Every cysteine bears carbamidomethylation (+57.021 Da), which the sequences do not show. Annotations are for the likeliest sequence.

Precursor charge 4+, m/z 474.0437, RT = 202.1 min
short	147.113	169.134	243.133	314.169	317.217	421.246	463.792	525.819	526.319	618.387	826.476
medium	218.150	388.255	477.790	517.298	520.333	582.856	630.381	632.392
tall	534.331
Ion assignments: 147.11 is y1 +K; 218.15 is y2 +A; 317.22 is y3 +V; 388.26 is y4 +A; 517.30 is y5 +E; 630.38 is y6 +L; 421.25 is b7 2+; 477.79 is b8 2+ +L; 534.33 is b9 2+ +L; 582.86 is b10 2+ +P; 632.39 is b11 2+ +V; 526.32 is b14 3+ +LEA; 525.82 is b9-NH3 2+; 243.13 is int EL; 314.17 is int LEA
ID: KISNIRELLPVLEAVAK (99%)
Mods: none
Chemical formula: C86H153N23O24
Calculated mass: 1892.1459 Da
Error: -0.1 ppm
Intensity explained: 81%
Cleavages seen: 10 of 16
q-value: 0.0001
Species: Pseudomonas putida
Neutral mass: 1892.146 Da

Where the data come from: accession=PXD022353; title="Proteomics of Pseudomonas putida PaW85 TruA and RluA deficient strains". Sample: Pseudomonas putida KT2440. Sample conditions: strain: PaW85 (KT2440 isogenic); material: whole cells; genotype: truA deletion; medium: M9 glucose + casamino acids; time: mid-log phase. Proteolytic enzyme: trypsin. Measured on LTQ Orbitrap XL.